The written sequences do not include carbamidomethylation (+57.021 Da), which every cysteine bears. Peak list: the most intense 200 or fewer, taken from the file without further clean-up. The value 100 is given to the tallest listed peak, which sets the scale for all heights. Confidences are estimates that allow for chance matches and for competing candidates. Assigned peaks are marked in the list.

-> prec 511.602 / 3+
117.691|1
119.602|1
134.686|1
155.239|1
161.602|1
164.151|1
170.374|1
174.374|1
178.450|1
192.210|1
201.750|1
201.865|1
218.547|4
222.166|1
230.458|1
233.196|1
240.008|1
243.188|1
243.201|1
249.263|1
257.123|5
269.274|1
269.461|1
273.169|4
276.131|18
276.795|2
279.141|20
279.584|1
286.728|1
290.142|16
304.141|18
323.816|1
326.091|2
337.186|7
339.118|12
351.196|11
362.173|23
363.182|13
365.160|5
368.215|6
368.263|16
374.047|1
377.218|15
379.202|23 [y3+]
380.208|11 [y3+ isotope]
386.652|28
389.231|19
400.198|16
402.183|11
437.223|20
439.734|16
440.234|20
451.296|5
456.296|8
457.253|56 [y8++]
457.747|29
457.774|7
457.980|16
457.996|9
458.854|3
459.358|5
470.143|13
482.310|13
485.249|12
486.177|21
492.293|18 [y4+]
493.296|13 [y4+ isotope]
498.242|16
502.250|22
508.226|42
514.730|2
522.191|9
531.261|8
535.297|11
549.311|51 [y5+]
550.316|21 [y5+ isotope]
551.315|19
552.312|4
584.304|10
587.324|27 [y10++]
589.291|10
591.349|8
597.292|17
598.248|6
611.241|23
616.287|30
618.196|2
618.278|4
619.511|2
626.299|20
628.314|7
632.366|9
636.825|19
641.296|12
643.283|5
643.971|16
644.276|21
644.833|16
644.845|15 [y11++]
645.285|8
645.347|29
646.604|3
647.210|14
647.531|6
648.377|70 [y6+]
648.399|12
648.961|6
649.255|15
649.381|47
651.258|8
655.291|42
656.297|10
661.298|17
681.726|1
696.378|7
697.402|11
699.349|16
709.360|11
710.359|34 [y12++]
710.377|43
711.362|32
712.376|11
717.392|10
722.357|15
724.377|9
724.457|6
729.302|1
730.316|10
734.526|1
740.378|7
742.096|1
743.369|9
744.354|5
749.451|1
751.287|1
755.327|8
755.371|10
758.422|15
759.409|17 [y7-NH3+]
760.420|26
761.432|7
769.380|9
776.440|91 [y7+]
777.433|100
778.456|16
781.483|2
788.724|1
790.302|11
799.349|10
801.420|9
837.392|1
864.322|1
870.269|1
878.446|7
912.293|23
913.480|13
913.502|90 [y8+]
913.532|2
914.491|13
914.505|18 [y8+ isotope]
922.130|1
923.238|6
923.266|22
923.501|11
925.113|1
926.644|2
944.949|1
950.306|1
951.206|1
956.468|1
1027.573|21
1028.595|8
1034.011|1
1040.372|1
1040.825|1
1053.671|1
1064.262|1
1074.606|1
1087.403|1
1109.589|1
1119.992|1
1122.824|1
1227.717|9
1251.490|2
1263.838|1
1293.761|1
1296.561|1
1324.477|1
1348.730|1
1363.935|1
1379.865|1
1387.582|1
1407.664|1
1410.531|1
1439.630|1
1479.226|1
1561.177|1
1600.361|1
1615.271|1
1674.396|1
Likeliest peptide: LMDFIHQVGLFGR
Conf.: very strong
Modifications: none
Monoisotopic mass: 1531.7970 Da
Bonds covered: 9 of 12
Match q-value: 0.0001
From protein: Nuclear pore complex protein Nup133 (NUP133, Q8WUM0)
Taxon: Homo sapiens

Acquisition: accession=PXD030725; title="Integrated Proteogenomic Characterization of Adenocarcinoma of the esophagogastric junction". The sample was sourced from Homo sapiens. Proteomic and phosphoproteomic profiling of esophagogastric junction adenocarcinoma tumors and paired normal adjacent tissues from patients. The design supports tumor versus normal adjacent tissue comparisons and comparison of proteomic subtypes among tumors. The sample: material: esophagogastric junction tissue. Peptides were produced with trypsin as the protease. The instrument was autoflex.